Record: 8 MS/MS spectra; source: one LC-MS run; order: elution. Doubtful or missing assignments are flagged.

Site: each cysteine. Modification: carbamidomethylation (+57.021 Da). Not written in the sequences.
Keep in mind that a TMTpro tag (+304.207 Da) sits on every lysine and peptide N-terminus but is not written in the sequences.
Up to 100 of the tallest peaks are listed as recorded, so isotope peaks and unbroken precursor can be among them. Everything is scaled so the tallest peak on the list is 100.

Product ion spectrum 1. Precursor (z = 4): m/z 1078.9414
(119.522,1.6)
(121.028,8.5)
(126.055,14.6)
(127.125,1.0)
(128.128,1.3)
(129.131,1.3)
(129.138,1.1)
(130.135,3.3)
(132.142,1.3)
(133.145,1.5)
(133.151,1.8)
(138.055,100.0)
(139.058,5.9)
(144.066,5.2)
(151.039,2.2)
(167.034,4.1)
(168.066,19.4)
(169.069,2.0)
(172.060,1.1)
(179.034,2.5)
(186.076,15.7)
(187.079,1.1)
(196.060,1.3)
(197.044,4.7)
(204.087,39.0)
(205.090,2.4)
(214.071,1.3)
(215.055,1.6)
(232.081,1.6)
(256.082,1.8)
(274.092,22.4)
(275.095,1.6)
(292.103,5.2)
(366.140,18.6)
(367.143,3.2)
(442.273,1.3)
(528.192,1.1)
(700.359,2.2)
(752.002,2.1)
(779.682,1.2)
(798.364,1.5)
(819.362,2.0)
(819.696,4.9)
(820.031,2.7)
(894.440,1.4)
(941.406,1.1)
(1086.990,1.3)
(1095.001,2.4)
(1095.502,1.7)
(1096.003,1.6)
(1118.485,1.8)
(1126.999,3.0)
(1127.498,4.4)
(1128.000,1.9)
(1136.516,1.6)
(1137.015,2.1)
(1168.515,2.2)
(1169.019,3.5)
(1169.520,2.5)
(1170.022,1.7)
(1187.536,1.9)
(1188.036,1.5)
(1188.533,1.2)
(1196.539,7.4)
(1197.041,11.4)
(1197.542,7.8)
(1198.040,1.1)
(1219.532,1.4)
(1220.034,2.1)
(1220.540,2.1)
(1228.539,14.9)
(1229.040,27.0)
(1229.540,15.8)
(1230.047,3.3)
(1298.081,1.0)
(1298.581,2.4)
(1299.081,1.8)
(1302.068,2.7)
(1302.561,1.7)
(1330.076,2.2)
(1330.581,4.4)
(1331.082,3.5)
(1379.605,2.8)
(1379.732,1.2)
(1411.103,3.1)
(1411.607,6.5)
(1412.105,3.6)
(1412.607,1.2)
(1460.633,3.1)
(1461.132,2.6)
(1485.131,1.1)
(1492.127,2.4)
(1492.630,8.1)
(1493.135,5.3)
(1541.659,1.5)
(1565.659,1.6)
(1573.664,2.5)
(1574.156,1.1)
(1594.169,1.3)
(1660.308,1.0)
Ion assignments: b1 +H = 442.27; b3 +EE = 700.36; b5 +GH = 894.44; b9-NH3 = 1411.61; oxonium HexNAc fragment = 138.06; oxonium HexNAc fragment = 144.07; oxonium HexNAc-2H2O = 168.07; oxonium HexNAc-H2O = 186.08; oxonium HexNAc = 204.09; oxonium NeuAc-H2O = 274.09; oxonium NeuAc = 292.10; oxonium HexHexNAc = 366.14; oxonium Hex2HexNAc = 528.19; Y1+++ = 819.36; Y0++ = 1127.00; Y1++ = 1228.54; Y2++ = 1330.08; Y3++ = 1411.10; Y4++ = 1492.13; tag reporter = 127.13; tag reporter = 128.13; tag reporter = 129.13; tag reporter = 129.14; tag reporter = 130.14; tag reporter = 132.14; tag reporter = 133.15; tag reporter = 133.15; oxonium HexNAc fragment isotope = 139.06; oxonium HexNAc-2H2O isotope = 169.07; oxonium HexNAc-H2O isotope = 187.08; oxonium HexNAc isotope = 205.09; oxonium NeuAc-H2O isotope = 275.10; oxonium HexHexNAc isotope = 367.14; Y1+++ isotope = 819.70; Y1+++ 2nd isotope = 820.03; Y0++ isotope = 1127.50; Y0++ 2nd isotope = 1128.00; Y1++ isotope = 1229.04; Y1++ 2nd isotope = 1229.54; Y1++ 3rd isotope = 1230.05; Y2++ isotope = 1330.58; Y2++ 2nd isotope = 1331.08; b9-NH3 isotope = 1412.61; Y4++ isotope = 1492.63; Y4++ 2nd isotope = 1493.14
Peptide call: HEEGHM(ox)LNCTCFGQGR, glycosylated (about 2060 Da of glycan, composition uncertain), 0.90

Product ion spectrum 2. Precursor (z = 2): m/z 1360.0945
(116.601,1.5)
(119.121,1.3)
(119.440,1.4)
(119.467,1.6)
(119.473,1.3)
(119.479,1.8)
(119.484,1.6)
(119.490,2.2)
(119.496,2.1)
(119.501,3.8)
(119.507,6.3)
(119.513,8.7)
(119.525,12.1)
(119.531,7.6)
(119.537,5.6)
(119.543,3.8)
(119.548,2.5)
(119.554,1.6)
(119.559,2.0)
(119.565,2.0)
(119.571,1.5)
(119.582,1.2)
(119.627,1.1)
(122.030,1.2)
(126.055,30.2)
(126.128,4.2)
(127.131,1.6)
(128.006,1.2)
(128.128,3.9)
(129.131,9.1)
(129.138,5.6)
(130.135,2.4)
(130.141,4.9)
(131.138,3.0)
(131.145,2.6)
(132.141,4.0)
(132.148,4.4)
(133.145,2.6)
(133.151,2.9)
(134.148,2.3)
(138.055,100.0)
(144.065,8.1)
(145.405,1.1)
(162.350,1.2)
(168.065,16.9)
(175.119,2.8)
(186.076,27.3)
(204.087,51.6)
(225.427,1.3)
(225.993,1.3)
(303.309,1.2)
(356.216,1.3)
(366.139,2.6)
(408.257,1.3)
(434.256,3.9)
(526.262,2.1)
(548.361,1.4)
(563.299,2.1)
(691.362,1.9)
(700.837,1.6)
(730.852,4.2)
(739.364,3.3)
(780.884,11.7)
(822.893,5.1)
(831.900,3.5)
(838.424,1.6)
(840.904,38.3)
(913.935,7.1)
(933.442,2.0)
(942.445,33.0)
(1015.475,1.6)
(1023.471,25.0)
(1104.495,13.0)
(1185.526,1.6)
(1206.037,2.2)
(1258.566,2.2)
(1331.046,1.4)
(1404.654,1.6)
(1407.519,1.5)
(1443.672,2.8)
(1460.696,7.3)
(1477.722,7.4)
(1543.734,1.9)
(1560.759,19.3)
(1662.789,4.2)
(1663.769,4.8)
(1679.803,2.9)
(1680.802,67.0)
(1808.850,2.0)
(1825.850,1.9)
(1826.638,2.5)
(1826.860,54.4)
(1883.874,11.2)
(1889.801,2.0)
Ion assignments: y1 +R = 175.12; y4 +STY = 526.26; b1 +E = 434.26; b2 +E = 563.30; b3 +Q = 691.36; b4 +F = 838.42; oxonium HexNAc fragment = 138.06; oxonium HexNAc fragment = 144.07; oxonium HexNAc-2H2O = 168.07; oxonium HexNAc-H2O = 186.08; oxonium HexNAc = 204.09; oxonium HexHexNAc = 366.14; Y0++ = 739.36; Y1++ = 840.90; Y1+Fuc++ = 913.94; Y2++ = 942.45; Y2+Fuc++ = 1015.48; Y3++ = 1023.47; Y4++ = 1104.50; Y5++ = 1185.53; Y0 = 1477.72; Y1 = 1680.80; Y1+Fuc = 1826.86; Y2 = 1883.87; tag reporter = 126.13; tag reporter = 127.13; tag reporter = 128.13; tag reporter = 129.13; tag reporter = 129.14; tag reporter = 130.14; tag reporter = 130.14; tag reporter = 131.14; tag reporter = 131.15; tag reporter = 132.14; tag reporter = 132.15; tag reporter = 133.15; tag reporter = 133.15; tag reporter = 134.15
Peptide call: EEQFN(HexNAc3Hex3Fuc1)STYR, 0.90

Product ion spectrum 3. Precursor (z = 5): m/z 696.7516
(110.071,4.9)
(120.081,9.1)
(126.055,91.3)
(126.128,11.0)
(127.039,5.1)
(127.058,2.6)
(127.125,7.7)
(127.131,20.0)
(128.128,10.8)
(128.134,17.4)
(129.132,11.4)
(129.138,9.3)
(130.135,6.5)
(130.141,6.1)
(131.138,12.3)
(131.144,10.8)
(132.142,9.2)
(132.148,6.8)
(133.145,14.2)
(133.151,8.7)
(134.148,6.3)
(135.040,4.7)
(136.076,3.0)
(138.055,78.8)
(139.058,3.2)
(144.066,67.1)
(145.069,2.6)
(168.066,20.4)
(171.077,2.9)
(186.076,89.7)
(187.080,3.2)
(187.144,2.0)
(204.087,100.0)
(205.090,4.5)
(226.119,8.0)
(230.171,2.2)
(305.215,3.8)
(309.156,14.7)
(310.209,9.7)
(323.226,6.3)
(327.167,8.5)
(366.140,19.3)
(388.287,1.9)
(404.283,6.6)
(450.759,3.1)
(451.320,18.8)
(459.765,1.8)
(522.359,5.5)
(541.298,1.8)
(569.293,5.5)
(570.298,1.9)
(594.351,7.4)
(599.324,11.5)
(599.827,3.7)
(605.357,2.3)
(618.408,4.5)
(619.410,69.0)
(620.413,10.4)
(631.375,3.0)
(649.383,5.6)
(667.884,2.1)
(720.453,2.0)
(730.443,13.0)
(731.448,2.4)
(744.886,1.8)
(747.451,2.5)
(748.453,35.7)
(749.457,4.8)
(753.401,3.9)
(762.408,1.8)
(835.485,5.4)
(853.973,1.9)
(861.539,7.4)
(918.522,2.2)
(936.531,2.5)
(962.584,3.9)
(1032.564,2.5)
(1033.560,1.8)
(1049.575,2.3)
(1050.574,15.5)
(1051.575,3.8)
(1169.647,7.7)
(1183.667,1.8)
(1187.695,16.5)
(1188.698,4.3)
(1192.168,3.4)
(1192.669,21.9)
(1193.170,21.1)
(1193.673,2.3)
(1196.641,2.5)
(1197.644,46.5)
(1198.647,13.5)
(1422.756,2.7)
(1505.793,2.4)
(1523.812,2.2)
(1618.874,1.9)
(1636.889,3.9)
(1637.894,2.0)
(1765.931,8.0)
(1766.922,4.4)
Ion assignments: y1 +K = 451.32; y2 +A = 522.36; y3 +P = 619.41; y3++ = 310.21; y5 +IE = 861.54; y6 +T = 962.58; y8 +PQ = 1187.70; y8++ = 594.35; y9++ +F = 667.88; b1 +V = 404.28; b4 +SGT = 649.38; b5 +V = 748.45; b6 +S = 835.49; b7 +T = 936.53; b8 +N = 1050.57; b9 +F = 1197.64; b11 +PQ = 1422.76; b12 +T = 1523.81; b13 +I = 1636.89; b14 +E = 1765.93; b4-H2O = 631.38; b5-H2O = 730.44; b7-H2O = 918.52; b8-H2O = 1032.56; b12-H2O = 1505.79; b13-H2O = 1618.87; a5 = 720.45; a9 = 1169.65; oxonium HexNAc fragment = 138.06; oxonium HexNAc fragment = 144.07; oxonium HexNAc-2H2O = 168.07; oxonium HexNAc-H2O = 186.08; oxonium HexNAc = 204.09; oxonium HexHexNAc = 366.14; Y0++ = 1192.67; int(PQ) = 226.12; int(PQT-H2O) = 309.16; int(PQT) = 327.17; int(PQTIE) = 569.29; imm(F) = 120.08; whole tag = 305.22; tag reporter = 126.13; tag reporter = 127.13; tag reporter = 127.13; tag reporter = 128.13; tag reporter = 128.13; tag reporter = 129.13; tag reporter = 129.14; tag reporter = 130.14; tag reporter = 130.14; tag reporter = 131.14; tag reporter = 131.14; tag reporter = 132.14; tag reporter = 132.15; tag reporter = 133.15; tag reporter = 133.15; tag reporter = 134.15; oxonium HexNAc fragment isotope = 139.06; oxonium HexNAc fragment isotope = 145.07; oxonium HexNAc-H2O isotope = 187.08; oxonium HexNAc isotope = 205.09; int(PQTIE) isotope = 570.30; y3 isotope = 620.41; b5-H2O isotope = 731.45; b5 isotope = 749.46; b8-H2O isotope = 1033.56; b8 isotope = 1051.58; y8 isotope = 1188.70; Y0++ isotope = 1193.17; Y0++ 2nd isotope = 1193.67; b9 isotope = 1198.65; b13 isotope = 1637.89; b14 isotope = 1766.92
Peptide call: VSGTVSTNFPQTIEPAK + O-linked sugar of composition HexNAc3Hex3 (+1095.397 Da) (site open), 0.90

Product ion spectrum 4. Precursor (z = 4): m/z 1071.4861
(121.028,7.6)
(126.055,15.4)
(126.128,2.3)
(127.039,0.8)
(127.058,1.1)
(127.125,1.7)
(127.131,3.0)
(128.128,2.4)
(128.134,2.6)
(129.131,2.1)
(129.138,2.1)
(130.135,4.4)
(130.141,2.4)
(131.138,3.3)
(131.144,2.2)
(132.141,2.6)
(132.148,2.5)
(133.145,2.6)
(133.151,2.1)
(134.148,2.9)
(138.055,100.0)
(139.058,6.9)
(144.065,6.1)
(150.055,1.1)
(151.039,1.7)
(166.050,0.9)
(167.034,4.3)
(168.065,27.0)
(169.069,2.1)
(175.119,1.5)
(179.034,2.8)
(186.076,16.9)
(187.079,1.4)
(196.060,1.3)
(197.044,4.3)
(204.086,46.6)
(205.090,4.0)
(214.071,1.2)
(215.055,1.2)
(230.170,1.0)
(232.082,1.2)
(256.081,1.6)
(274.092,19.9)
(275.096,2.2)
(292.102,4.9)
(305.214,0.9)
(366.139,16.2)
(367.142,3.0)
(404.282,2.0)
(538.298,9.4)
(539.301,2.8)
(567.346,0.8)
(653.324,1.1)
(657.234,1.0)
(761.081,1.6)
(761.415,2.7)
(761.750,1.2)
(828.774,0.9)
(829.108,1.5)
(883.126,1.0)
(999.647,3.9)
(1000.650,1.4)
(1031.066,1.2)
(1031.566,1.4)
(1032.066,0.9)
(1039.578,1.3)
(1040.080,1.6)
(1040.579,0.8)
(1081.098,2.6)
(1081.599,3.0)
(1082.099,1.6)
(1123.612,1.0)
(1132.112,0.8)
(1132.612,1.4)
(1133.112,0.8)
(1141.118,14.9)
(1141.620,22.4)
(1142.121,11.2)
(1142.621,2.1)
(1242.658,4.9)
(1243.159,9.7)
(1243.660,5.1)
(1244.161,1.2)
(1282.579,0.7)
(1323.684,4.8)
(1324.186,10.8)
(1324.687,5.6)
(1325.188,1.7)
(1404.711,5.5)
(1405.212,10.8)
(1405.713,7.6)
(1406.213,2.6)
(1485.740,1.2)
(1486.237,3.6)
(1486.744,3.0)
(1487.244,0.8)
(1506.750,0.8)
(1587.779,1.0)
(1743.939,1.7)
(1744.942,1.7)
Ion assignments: no ion series assigned
Peptide call: none found

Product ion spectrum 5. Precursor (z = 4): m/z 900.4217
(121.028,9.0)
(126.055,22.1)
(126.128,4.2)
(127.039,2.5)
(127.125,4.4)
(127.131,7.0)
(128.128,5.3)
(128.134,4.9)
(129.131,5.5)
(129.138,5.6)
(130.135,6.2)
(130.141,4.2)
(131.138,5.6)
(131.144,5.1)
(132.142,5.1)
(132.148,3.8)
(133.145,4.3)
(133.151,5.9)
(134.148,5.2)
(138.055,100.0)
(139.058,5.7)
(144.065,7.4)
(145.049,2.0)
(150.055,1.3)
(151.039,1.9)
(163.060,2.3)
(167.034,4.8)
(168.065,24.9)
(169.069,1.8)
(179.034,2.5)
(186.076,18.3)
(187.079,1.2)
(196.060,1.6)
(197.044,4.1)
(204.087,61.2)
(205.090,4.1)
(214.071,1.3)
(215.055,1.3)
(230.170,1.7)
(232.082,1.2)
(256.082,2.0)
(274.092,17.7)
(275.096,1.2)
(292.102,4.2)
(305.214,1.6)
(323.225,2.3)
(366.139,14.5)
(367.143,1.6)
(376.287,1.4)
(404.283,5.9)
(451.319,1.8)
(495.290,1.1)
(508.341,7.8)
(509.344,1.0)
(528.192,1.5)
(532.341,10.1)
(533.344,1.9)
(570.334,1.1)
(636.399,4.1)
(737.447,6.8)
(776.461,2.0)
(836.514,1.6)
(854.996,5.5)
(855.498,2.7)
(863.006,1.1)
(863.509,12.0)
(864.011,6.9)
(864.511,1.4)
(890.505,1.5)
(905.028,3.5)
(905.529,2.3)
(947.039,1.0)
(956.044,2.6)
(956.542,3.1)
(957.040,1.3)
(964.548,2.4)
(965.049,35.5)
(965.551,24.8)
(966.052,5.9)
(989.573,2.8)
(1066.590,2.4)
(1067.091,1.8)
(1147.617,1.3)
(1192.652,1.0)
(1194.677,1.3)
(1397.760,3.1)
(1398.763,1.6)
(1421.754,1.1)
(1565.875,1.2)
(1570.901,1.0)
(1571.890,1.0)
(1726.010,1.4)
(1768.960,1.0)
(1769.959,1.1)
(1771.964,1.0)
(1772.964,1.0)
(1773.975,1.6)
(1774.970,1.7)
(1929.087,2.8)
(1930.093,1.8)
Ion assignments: y1 +K = 451.32; y2 +G = 508.34; y3 +Q = 636.40; y4 +T = 737.45; y5 +V = 836.51; y8 +PFN = 1194.68; b1 +V = 404.28; b2 +Q = 532.34; b4 +PF = 776.46; b5 +N = 890.51; b6 +V = 989.57; a1 = 376.29; oxonium HexNAc fragment = 138.06; oxonium HexNAc fragment = 144.07; oxonium HexNAc-2H2O = 168.07; oxonium HexNAc-H2O = 186.08; oxonium HexNAc = 204.09; oxonium NeuAc-H2O = 274.09; oxonium NeuAc = 292.10; oxonium HexHexNAc = 366.14; oxonium Hex2HexNAc = 528.19; Y0++ = 863.51; Y1++ = 965.05; Y2++ = 1066.59; Y3++ = 1147.62; Y0 = 1726.01; Y1 = 1929.09; whole tag = 305.21; tag reporter = 126.13; tag reporter = 127.13; tag reporter = 127.13; tag reporter = 128.13; tag reporter = 128.13; tag reporter = 129.13; tag reporter = 129.14; tag reporter = 130.14; tag reporter = 130.14; tag reporter = 131.14; tag reporter = 131.14; tag reporter = 132.14; tag reporter = 132.15; tag reporter = 133.15; tag reporter = 133.15; tag reporter = 134.15; oxonium HexNAc fragment isotope = 139.06; oxonium HexNAc-2H2O isotope = 169.07; oxonium HexNAc-H2O isotope = 187.08; oxonium HexNAc isotope = 205.09; oxonium NeuAc-H2O isotope = 275.10; oxonium HexHexNAc isotope = 367.14; y2 isotope = 509.34; b2 isotope = 533.34; Y0++ isotope = 864.01; Y0++ 2nd isotope = 864.51; Y1++ isotope = 965.55; Y1++ 2nd isotope = 966.05; Y2++ isotope = 1067.09; Y1 isotope = 1930.09
Peptide call: VQPFN(HexNAc3Hex6NeuAc1)VTQGK, 0.90

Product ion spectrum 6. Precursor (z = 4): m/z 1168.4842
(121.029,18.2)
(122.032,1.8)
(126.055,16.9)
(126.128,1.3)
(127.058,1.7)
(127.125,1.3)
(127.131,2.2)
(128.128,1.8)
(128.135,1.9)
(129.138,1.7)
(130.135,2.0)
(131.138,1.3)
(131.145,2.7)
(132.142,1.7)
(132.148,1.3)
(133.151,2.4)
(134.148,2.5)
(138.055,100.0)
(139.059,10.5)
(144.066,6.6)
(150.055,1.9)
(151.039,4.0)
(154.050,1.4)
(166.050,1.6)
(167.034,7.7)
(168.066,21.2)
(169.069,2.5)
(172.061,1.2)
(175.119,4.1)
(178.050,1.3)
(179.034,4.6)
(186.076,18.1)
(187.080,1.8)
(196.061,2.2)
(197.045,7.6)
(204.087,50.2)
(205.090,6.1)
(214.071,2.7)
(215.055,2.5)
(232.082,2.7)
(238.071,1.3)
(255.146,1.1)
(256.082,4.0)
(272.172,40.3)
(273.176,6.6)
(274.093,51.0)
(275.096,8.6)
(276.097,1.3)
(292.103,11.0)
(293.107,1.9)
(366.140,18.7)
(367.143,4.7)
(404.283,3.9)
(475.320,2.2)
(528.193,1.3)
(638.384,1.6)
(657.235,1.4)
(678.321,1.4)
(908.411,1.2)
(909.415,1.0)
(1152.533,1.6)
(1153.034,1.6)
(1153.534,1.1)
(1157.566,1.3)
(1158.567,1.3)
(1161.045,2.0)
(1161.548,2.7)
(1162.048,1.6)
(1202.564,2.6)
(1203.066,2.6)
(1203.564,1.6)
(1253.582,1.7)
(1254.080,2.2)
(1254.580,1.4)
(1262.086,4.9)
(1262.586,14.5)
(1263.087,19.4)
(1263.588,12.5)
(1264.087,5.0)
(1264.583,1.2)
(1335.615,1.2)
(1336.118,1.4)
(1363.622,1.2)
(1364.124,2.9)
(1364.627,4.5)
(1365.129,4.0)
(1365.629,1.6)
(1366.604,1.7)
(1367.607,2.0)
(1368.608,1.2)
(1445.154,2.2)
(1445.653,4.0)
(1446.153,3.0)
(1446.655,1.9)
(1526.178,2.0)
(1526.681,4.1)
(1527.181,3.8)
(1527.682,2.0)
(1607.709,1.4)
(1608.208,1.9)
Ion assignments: y1 +R = 175.12; y2 +P = 272.17; y5 +YQD = 678.32; y7 +TE = 908.41; y11 = 1366.60; b1 +V = 404.28; b2 +A = 475.32; b3 +Y = 638.38; y2-NH3 = 255.15; oxonium HexNAc fragment = 138.06; oxonium HexNAc fragment = 144.07; oxonium HexNAc-2H2O = 168.07; oxonium HexNAc-H2O = 186.08; oxonium HexNAc = 204.09; oxonium HexHexNAc = 366.14; oxonium Hex2HexNAc = 528.19; Y1++ = 1262.09; Y2++ = 1363.62; tag reporter = 126.13; tag reporter = 127.13; tag reporter = 127.13; tag reporter = 128.13; tag reporter = 128.14; tag reporter = 129.14; tag reporter = 130.14; tag reporter = 131.14; tag reporter = 131.15; tag reporter = 132.14; tag reporter = 132.15; tag reporter = 133.15; tag reporter = 134.15; oxonium HexNAc fragment isotope = 139.06; oxonium HexNAc-2H2O isotope = 169.07; oxonium HexNAc-H2O isotope = 187.08; oxonium HexNAc isotope = 205.09; y2 isotope = 273.18; oxonium HexHexNAc isotope = 367.14; y7 isotope = 909.42; Y1++ isotope = 1262.59; Y1++ 2nd isotope = 1263.09; Y1++ 3rd isotope = 1263.59; Y2++ isotope = 1364.12; Y2++ 2nd isotope = 1364.63; Y2++ 3rd isotope = 1365.13; y11 isotope = 1367.61; y11 2nd isotope = 1368.61
Peptide call: VAYSNDSANWTEYQDPR carrying about 2351 Da of N-glycan of unsettled composition, 0.90

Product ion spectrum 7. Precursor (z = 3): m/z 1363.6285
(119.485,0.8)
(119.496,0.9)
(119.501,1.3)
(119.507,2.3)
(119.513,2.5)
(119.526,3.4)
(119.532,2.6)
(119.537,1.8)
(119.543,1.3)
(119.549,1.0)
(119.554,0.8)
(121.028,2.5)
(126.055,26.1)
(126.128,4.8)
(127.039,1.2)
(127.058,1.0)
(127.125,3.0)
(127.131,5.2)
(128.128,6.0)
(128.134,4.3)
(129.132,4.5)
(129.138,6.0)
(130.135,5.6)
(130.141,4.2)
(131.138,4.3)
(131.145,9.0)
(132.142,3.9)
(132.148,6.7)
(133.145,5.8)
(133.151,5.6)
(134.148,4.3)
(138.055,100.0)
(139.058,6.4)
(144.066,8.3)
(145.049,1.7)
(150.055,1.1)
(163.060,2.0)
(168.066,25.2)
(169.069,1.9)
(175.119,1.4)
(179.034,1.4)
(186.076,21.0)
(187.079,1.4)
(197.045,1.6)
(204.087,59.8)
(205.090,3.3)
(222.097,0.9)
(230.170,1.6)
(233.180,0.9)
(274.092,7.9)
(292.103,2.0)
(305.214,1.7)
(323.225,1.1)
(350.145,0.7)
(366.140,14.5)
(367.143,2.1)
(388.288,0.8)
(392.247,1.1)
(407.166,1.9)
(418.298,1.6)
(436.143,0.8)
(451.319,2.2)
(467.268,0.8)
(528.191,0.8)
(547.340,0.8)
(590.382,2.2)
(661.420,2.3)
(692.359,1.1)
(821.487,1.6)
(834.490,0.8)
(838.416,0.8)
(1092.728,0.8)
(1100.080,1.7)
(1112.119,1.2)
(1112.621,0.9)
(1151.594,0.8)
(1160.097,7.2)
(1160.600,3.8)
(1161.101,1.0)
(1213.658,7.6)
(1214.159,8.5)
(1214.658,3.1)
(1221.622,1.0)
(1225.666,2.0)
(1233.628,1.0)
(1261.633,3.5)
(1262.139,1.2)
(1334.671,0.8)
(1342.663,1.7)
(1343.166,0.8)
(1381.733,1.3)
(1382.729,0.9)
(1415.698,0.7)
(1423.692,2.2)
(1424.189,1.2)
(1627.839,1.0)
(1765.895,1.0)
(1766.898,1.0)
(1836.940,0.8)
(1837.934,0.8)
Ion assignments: y1 +R = 175.12; b1 +S = 392.25; b3 +VV = 590.38; b4 +A = 661.42; oxonium HexNAc fragment = 138.06; oxonium HexNAc fragment = 144.07; oxonium HexNAc-2H2O = 168.07; oxonium HexNAc-H2O = 186.08; oxonium HexNAc = 204.09; oxonium HexHexNAc = 366.14; Y0++ = 1112.12; Y1++ = 1213.66; whole tag = 305.21; tag reporter = 126.13; tag reporter = 127.13; tag reporter = 127.13; tag reporter = 128.13; tag reporter = 128.13; tag reporter = 129.13; tag reporter = 129.14; tag reporter = 130.14; tag reporter = 130.14; tag reporter = 131.14; tag reporter = 131.15; tag reporter = 132.14; tag reporter = 132.15; tag reporter = 133.15; tag reporter = 133.15; tag reporter = 134.15; oxonium HexNAc fragment isotope = 139.06; oxonium HexNAc-2H2O isotope = 169.07; oxonium HexNAc-H2O isotope = 187.08; oxonium HexNAc isotope = 205.09; oxonium HexHexNAc isotope = 367.14; Y0++ isotope = 1112.62; Y1++ isotope = 1214.16; Y1++ 2nd isotope = 1214.66
Peptide call: SVVAPATDGGLNLTSTFLR carrying about 1865 Da of N-glycan of unsettled composition, taking the precursor as the M+1 isotope peak, 0.90

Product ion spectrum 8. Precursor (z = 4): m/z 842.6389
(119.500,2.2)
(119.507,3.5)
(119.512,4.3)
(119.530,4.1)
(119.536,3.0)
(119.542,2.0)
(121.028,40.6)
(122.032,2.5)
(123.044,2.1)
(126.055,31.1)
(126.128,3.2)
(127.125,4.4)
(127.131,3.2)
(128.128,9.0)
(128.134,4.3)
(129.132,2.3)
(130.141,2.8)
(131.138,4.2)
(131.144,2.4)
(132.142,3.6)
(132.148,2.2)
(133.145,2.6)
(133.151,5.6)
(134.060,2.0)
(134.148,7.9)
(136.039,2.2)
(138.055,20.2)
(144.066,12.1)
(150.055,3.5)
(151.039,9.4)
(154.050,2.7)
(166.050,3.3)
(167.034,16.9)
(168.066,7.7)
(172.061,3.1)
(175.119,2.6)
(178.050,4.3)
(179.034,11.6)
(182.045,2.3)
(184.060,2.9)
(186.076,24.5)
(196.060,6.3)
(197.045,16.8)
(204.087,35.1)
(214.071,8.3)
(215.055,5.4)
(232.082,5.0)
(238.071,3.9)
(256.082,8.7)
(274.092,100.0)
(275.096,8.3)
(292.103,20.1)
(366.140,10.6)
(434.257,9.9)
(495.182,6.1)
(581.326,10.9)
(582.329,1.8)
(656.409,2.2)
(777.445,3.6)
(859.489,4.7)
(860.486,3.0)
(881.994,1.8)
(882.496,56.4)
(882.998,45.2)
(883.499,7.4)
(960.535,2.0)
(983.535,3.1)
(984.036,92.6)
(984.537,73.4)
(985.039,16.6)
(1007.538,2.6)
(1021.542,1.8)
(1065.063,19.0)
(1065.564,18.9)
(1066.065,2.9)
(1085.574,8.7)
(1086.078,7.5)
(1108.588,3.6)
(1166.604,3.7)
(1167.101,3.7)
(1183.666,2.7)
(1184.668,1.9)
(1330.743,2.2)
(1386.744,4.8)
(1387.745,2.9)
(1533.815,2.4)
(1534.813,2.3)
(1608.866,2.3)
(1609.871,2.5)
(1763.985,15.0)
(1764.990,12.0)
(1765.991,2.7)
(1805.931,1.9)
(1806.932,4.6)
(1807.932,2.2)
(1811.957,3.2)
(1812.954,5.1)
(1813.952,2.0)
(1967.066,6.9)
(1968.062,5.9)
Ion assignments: y1 +R = 175.12; y6 = 656.41; y11 = 1183.67; y12 +F = 1330.74; b1 +E = 434.26; b2 +F = 581.33; b4 +PV = 777.45; b6 +TE = 1007.54; b7 +T = 1108.59; oxonium HexNAc fragment = 138.06; oxonium HexNAc fragment = 144.07; oxonium HexNAc-2H2O = 168.07; oxonium HexNAc-H2O = 186.08; oxonium HexNAc = 204.09; oxonium NeuAc-H2O = 274.09; oxonium NeuAc = 292.10; oxonium HexHexNAc = 366.14; Y0++ = 882.50; Y1++ = 984.04; Y0 = 1763.99; Y1 = 1967.07; tag reporter = 126.13; tag reporter = 127.13; tag reporter = 127.13; tag reporter = 128.13; tag reporter = 128.13; tag reporter = 129.13; tag reporter = 130.14; tag reporter = 131.14; tag reporter = 131.14; tag reporter = 132.14; tag reporter = 132.15; tag reporter = 133.15; tag reporter = 133.15; tag reporter = 134.15; oxonium NeuAc-H2O isotope = 275.10; b2 isotope = 582.33; Y0++ isotope = 883.00; Y0++ 2nd isotope = 883.50; Y1++ isotope = 984.54; Y1++ 2nd isotope = 985.04; y11 isotope = 1184.67; Y0 isotope = 1764.99; Y0 2nd isotope = 1765.99; Y1 isotope = 1968.06
Peptide call: EFPVTETPLVTAR with O-linked sugar of composition HexNAc2Hex2NeuAc3 (+1603.551 Da) (unlocalised), 0.90

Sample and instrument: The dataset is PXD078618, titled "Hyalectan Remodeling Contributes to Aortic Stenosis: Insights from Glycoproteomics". Material from Homo sapiens was analysed. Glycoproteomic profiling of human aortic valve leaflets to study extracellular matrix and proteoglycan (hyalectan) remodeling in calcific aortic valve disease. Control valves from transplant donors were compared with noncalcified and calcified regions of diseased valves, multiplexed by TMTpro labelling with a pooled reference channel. The peptides result from digestion with trypsin. Acquired on Orbitrap Ascend with HCD.